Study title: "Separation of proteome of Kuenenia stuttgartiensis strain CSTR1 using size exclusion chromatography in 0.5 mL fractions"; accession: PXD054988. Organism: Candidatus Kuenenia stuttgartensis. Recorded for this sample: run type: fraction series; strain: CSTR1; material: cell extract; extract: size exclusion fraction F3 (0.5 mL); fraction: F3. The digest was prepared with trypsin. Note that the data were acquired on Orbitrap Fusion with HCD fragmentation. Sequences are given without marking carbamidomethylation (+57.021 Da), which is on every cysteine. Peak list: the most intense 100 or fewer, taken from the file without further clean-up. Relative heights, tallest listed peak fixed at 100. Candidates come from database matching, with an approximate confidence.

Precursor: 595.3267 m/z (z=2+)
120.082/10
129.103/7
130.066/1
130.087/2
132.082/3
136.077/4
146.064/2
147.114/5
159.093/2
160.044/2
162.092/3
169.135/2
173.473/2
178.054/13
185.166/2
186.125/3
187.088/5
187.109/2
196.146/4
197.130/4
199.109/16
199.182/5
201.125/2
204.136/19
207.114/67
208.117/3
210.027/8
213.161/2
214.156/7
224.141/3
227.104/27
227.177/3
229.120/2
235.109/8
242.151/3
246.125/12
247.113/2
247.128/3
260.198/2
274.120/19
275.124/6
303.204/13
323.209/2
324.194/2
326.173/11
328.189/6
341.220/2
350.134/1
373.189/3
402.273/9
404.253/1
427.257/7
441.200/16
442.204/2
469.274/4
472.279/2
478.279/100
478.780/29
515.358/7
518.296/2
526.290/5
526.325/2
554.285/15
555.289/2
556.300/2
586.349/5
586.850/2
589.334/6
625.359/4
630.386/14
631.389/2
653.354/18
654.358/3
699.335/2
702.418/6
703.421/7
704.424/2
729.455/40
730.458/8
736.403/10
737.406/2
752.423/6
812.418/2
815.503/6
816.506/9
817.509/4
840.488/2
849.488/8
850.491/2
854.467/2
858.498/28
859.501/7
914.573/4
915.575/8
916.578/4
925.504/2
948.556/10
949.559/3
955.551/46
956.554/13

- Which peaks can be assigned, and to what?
  y1: 147.114
y2: 204.136
y3: 303.204
y4: 402.273
y5: 515.358
y6: 630.386
y7: 729.455
y8: 858.498
y9: 955.551
y9^2: 478.279
b2: 235.109
y1-H2O: 129.103
y1-NH3: 130.087
y2-H2O: 186.125
y2-NH3: 187.109
y8-H2O: 840.488
y9-H2O^2: 469.274
a2: 207.114
internal IV-CO: 185.166
internal PE-CO: 199.109
internal EV-CO: 201.125
internal IV: 213.161
internal PE: 227.104
internal EV: 229.120
internal PEV: 326.173
internal VDI: 328.189
internal VDIV: 427.257
internal PEVD: 441.200
internal PEVDI: 554.285
internal PEVDIV: 653.354
imm F: 120.082
a2+i: 208.117
internal PEVD+i: 442.204
y9^2+i: 478.780
internal PEVDI+i: 555.289
y6+i: 631.389
internal PEVDIV+i: 654.358
y7+i: 730.458
y8+i: 859.501
y9+i: 956.554

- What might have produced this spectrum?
  * SFPEVDIVVGK - 99%
Probable co-eluting peptide: QIVLFANSLGK [z=2] - b2 242.151, b3 341.220, y4 404.253, y5 518.296, y6 589.334, y7 736.403, y8 849.488, y9 948.556